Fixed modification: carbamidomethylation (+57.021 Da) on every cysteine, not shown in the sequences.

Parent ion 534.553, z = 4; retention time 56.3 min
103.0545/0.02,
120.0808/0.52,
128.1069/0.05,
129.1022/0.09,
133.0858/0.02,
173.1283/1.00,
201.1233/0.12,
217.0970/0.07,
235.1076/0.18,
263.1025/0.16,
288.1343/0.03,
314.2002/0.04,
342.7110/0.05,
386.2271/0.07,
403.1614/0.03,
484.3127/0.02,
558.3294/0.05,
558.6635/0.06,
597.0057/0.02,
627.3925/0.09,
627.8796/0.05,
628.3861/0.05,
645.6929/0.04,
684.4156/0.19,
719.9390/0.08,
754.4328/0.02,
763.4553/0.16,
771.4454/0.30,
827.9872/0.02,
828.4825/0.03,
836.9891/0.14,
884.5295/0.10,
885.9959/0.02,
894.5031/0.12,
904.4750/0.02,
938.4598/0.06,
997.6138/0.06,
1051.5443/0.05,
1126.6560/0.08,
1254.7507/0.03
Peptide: SIFDFSALKELLSGPNRLK (prob. 0.99)
Calculated mass: 2134.1786 Da
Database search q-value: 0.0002
Protein match: Phosphoglucomutase-1 (PGM1, P36871)
Residues: 201-219
Species: Homo sapiens
Residues the ladder does not order: S1-I2, A7-L8, P15-K19
Fragment annotation: 627.3925 = y5 | 314.2002 = y5^2 | 684.4156 = y6 | 342.7110 = y6^2 | 771.4454 = y7 | 386.2271 = y7^2 | 884.5295 = y8 | 997.6138 = y9 | 1126.6560 = y10 | 1254.7507 = y11 | 627.8796 = y11^2 | 719.9390 = y13^2 | 763.4553 = y14^2 | 836.9891 = y15^2 | 558.3294 = y15^3 | 894.5031 = y16^2 | 645.6929 = y17^3 | 201.1233 = b2 | 129.1022 = y1-H2O | 827.9872 = y15-H2O^2 | 828.4825 = y15-NH3^2 | 885.9959 = y16-NH3^2 | 173.1283 = a2 | 217.0970 = internal FS-H2O | 235.1076 = internal FS | 263.1025 = internal FD | 484.3127 = internal LKEL | 120.0808 = Imm-F | 558.6635 = y15^3 isotope | 628.3861 = y11^2 isotope

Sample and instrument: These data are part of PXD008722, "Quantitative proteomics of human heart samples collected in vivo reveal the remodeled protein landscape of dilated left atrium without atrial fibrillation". The sample was taken from Homo sapiens. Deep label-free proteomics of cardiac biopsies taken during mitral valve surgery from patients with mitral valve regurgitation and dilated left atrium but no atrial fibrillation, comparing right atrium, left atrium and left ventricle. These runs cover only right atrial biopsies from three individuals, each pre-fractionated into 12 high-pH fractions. Conditions of this sample: material: right atrium biopsy; clinical group: mitral valve regurgitation; fraction: 7. Enzyme used for proteolysis: trypsin. The instrument in this experiment was Q Exactive; ions were fragmented by HCD.